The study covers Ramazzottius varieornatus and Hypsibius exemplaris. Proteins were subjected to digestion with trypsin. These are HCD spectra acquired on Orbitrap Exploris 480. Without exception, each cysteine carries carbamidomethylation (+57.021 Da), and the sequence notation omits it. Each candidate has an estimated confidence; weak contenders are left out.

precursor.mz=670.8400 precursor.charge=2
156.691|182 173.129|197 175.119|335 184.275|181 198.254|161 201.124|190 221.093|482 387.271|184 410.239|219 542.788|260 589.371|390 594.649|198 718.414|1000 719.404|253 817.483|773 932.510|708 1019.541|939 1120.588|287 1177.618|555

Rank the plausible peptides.
1. YGTSDVETTIVR: 99%

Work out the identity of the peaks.
175.119 -> y1 | 221.093 -> b2 | 387.271 -> y3 | 589.371 -> y5 | 718.414 -> y6 | 817.483 -> y7 | 932.510 -> y8 | 1019.541 -> y9 | 1120.588 -> y10 | 1177.618 -> y11